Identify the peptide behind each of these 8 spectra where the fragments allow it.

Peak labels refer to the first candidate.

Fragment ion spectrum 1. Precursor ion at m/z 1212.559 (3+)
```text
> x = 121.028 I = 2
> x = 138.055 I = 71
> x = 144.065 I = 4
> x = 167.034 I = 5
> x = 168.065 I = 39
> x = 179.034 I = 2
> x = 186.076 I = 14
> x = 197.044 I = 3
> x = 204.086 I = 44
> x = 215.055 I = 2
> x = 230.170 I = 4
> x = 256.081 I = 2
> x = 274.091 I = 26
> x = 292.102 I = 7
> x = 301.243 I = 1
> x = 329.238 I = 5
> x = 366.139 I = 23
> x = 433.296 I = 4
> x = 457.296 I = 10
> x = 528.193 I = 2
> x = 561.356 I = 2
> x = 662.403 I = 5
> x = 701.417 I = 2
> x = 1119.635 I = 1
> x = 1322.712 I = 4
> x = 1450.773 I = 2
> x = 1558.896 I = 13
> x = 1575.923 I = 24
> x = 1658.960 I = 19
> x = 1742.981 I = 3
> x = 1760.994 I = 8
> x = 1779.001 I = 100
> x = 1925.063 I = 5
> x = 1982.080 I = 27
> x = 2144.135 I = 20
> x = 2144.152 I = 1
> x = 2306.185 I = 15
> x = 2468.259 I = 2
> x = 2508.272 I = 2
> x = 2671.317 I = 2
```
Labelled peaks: 433.296 -> y2, 561.356 -> y3, 662.403 -> y4, 1119.635 -> y8, 329.238 -> b1, 457.296 -> b2, 701.417 -> b4, 301.243 -> a1, 138.055 -> ox HexNAc fragment, 144.065 -> ox HexNAc fragment, 168.065 -> ox HexNAc-2H2O, 186.076 -> ox HexNAc-H2O, 204.086 -> ox HexNAc, 274.091 -> ox NeuAc-H2O, 292.102 -> ox NeuAc, 366.139 -> ox HexHexNAc, 528.193 -> ox Hex2HexNAc, 1575.923 -> Y0, 1779.001 -> Y1, 1925.063 -> Y1+Fuc, 1982.080 -> Y2, 2144.135 -> Y3, 2306.185 -> Y4, 2468.259 -> Y5, 230.170 -> tag ion
Call: (tmt)-VQPFN(HexNAc4Hex5Fuc1NeuAc1)VTQGK(tmt) (prob. 90%)

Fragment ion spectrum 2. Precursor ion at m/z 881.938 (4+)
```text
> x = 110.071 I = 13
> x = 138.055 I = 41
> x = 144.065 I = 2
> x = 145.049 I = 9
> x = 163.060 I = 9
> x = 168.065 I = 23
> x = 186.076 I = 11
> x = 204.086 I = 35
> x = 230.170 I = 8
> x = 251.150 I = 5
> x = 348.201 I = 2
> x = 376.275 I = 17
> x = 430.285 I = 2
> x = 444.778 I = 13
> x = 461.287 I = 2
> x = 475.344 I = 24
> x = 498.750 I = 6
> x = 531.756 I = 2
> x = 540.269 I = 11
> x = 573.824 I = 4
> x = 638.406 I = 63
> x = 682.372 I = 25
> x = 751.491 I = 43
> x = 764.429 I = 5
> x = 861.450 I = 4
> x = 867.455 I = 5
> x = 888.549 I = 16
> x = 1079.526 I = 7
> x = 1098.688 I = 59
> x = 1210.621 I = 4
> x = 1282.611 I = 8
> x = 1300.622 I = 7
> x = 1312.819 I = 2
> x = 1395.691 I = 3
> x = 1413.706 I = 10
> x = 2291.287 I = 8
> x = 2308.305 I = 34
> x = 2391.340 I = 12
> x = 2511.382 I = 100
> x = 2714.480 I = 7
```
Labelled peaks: 376.275 -> y1, 475.344 -> y2, 638.406 -> y3, 751.491 -> y4, 888.549 -> y5, 444.778 -> y5²⁺, 1098.688 -> y7, 1312.819 -> y9, 430.285 -> b2, 682.372 -> b4, 867.455 -> b6, 498.750 -> b7²⁺, 1210.621 -> b9, 1079.526 -> b8-H2O, 540.269 -> b8-H2O²⁺, 138.055 -> ox HexNAc fragment, 144.065 -> ox HexNAc fragment, 168.065 -> ox HexNAc-2H2O, 186.076 -> ox HexNAc-H2O, 204.086 -> ox HexNAc, 2308.305 -> Y0, 2511.382 -> Y1, 2714.480 -> Y2, 251.150 -> int. LH, 348.201 -> int. PLH, 461.287 -> int. LPLH, 110.071 -> Imm-H, 230.170 -> tag ion
Call: (tmt)-LSHDAN(HexNAc2Hex5)ETLPLHLYVK(tmt) (prob. 90%)

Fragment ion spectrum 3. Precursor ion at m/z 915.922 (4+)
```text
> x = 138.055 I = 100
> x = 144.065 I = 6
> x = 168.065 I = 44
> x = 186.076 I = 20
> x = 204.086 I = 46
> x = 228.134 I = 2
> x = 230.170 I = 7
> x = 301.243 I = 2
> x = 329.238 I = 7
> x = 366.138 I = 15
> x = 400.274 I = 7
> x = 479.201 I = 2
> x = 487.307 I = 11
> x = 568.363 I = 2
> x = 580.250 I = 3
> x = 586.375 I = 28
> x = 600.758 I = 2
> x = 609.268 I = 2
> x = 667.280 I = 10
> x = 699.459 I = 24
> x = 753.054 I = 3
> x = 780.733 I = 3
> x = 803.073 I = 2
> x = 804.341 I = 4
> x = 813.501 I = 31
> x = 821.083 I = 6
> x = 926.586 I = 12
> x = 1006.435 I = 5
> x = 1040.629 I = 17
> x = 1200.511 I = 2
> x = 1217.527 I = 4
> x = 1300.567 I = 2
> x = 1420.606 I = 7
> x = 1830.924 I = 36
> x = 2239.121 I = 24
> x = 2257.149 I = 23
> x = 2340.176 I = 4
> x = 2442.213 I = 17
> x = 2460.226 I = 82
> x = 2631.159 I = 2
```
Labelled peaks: 479.201 -> y4, 580.250 -> y5, 667.280 -> y6, 804.341 -> y7, 1006.435 -> y9, 1217.527 -> y11, 609.268 -> y11²⁺, 329.238 -> b1, 400.274 -> b2, 487.307 -> b3, 586.375 -> b4, 699.459 -> b5, 813.501 -> b6, 926.586 -> b7, 1040.629 -> b8, 1200.511 -> y11-NH3, 600.758 -> y11-NH3²⁺, 568.363 -> b4-H2O, 301.243 -> a1, 138.055 -> ox HexNAc fragment, 144.065 -> ox HexNAc fragment, 168.065 -> ox HexNAc-2H2O, 186.076 -> ox HexNAc-H2O, 204.086 -> ox HexNAc, 366.138 -> ox HexHexNAc, 753.054 -> Y0³⁺, 2257.149 -> Y0, 2460.226 -> Y1, 228.134 -> int. IN, 230.170 -> tag ion
Call: (tmt)-VASVININPNTTHSTGSC(cam)R, glycosylated (about 1404 Da of glycan, composition uncertain) (prob. 90%)

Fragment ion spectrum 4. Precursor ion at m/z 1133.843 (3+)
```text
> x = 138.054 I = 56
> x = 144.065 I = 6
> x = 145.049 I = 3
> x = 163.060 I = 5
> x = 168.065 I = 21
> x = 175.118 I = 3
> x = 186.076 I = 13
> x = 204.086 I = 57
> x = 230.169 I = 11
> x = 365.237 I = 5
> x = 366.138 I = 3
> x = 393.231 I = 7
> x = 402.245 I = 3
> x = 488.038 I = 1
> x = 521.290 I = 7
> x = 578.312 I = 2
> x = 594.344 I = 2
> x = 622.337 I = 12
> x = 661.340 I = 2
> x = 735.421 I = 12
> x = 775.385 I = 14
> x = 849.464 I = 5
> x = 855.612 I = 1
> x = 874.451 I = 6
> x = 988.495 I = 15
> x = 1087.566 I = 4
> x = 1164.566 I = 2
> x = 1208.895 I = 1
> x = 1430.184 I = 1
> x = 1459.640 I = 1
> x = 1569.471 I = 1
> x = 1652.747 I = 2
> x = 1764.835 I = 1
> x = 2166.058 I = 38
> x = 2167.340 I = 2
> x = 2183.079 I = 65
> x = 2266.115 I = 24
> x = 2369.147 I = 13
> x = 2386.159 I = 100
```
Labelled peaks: 175.118 -> y1, 402.245 -> y3, 661.340 -> y5, 775.385 -> y6, 874.451 -> y7, 988.495 -> y8, 1087.566 -> y9, 393.231 -> b1, 521.290 -> b2, 622.337 -> b3, 735.421 -> b4, 849.464 -> b5, 365.237 -> a1, 594.344 -> a3, 138.054 -> ox HexNAc fragment, 144.065 -> ox HexNAc fragment, 168.065 -> ox HexNAc-2H2O, 186.076 -> ox HexNAc-H2O, 204.086 -> ox HexNAc, 366.138 -> ox HexHexNAc, 2183.079 -> Y0, 2386.159 -> Y1, 230.169 -> tag ion
Call: (tmt)-YQTLN(HexNAc2Hex5)C(cam)SVNVNC(cam)VNIR (prob. 90%)

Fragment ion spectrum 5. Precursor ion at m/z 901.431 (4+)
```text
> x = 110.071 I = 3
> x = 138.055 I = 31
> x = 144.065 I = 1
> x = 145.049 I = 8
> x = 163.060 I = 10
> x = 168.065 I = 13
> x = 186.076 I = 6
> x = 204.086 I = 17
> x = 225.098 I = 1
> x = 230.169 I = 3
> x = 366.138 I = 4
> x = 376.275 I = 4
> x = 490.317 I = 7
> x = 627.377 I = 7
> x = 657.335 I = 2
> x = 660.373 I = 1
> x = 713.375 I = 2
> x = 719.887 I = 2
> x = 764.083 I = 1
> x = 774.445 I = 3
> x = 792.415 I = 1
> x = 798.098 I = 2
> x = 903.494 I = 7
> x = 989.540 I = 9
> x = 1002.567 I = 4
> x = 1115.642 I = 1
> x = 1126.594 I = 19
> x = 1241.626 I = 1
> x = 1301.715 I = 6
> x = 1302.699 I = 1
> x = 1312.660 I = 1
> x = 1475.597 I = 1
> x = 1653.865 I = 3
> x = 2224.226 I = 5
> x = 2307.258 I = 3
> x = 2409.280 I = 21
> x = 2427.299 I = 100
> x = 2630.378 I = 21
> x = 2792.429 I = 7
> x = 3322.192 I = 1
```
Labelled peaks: 376.275 -> y1, 490.317 -> y2, 627.377 -> y3, 774.445 -> y4, 989.540 -> y7, 1126.594 -> y8, 1241.626 -> y9, 1312.660 -> y10, 713.375 -> y11²⁺, 138.055 -> ox HexNAc fragment, 144.065 -> ox HexNAc fragment, 168.065 -> ox HexNAc-2H2O, 186.076 -> ox HexNAc-H2O, 204.086 -> ox HexNAc, 366.138 -> ox HexHexNAc, 2224.226 -> Y0, 2427.299 -> Y1, 2630.378 -> Y2, 2792.429 -> Y3, 225.098 -> int. HS, 110.071 -> Imm-H, 230.169 -> tag ion
Call: (tmt)-N(HexNAc2Hex6)ISGVVLADHSGAFHNK(tmt) (prob. 90%)

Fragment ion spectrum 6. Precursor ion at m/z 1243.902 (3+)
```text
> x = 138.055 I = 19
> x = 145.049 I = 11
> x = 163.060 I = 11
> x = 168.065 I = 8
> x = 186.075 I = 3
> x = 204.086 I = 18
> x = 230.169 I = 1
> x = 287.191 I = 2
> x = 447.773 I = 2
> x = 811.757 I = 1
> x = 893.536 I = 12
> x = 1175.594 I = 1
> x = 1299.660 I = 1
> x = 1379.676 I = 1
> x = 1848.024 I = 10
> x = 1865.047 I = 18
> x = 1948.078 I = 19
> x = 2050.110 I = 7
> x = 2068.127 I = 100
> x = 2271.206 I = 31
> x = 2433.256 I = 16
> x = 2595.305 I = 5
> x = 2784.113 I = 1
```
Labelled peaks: nothing assigned
Call: no reliable match

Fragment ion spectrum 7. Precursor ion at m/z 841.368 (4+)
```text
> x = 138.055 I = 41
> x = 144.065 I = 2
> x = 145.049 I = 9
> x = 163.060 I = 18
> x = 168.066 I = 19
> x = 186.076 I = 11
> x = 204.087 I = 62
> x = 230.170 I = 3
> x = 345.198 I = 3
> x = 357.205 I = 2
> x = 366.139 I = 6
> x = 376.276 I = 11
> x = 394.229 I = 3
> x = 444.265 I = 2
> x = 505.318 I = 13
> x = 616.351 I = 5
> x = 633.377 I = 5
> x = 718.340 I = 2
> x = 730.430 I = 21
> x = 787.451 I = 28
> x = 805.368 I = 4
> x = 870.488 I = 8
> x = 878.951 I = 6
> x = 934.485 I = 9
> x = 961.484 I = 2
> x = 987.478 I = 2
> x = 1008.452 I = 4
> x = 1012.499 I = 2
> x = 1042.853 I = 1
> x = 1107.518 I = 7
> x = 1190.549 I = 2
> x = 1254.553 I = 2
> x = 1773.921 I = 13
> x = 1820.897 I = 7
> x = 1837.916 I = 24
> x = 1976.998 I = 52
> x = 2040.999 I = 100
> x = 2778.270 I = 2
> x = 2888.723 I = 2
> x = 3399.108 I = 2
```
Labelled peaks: 376.276 -> y1, 505.318 -> y2, 633.377 -> y3, 730.430 -> y4, 787.451 -> y5, 394.229 -> y5²⁺, 934.485 -> y6, 345.198 -> b1, 444.265 -> b2, 718.340 -> b4, 805.368 -> b5, 616.351 -> y3-NH3, 357.205 -> y4-NH3²⁺, 870.488 -> y6-CH4SO, 987.478 -> b7-CH4SO, 138.055 -> ox HexNAc fragment, 144.065 -> ox HexNAc fragment, 168.066 -> ox HexNAc-2H2O, 186.076 -> ox HexNAc-H2O, 204.087 -> ox HexNAc, 366.139 -> ox HexHexNAc, 1837.916 -> Y0, 2040.999 -> Y1, 230.170 -> tag ion
Call: (tmt)-DVNC(cam)SVM(ox)GPQEK(tmt) plus an N-glycan near 1525 Da; its composition is open (prob. 90%)

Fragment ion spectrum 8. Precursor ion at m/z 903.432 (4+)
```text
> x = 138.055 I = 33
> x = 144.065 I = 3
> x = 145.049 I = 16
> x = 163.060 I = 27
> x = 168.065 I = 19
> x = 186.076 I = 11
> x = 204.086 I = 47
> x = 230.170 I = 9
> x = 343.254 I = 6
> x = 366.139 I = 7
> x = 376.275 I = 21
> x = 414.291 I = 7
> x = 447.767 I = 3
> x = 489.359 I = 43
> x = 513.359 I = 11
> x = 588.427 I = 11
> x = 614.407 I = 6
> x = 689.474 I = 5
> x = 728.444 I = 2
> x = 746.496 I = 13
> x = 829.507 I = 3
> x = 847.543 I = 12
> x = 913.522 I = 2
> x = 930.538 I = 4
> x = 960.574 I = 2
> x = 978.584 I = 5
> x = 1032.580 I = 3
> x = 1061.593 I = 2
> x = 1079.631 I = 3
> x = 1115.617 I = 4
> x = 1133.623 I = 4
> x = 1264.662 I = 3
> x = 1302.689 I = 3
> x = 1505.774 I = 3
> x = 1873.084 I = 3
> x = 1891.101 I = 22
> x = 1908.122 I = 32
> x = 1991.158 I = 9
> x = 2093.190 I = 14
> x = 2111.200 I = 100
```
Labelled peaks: 376.275 -> y1, 489.359 -> y2, 588.427 -> y3, 689.474 -> y4, 746.496 -> y5, 847.543 -> y6, 978.584 -> y7, 1079.631 -> y8, 343.254 -> b1, 414.291 -> b2, 513.359 -> b3, 614.407 -> b4, 728.444 -> b5, 930.538 -> b7, 1061.593 -> b8, 960.574 -> y7-H2O, 913.522 -> b7-NH3, 1302.689 -> b11-H2O, 138.055 -> ox HexNAc fragment, 144.065 -> ox HexNAc fragment, 168.065 -> ox HexNAc-2H2O, 186.076 -> ox HexNAc-H2O, 204.086 -> ox HexNAc, 366.139 -> ox HexHexNAc, 1908.122 -> Y0, 2111.200 -> Y1, 230.170 -> tag ion
Call: (tmt)-LAVTN(HexNAc2Hex8)TTMTGTVLK(tmt) (prob. 90%)

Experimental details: Sample origin: Homo sapiens. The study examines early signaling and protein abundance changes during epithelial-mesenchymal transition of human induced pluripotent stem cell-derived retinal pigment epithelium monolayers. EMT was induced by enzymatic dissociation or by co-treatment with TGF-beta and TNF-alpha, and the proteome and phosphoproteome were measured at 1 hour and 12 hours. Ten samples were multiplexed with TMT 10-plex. The peptides result from digestion with trypsin. Acquisition instrument: Q Exactive. Multiply charged fragments may be listed at their singly charged m/z, since the data were charge-deconvoluted.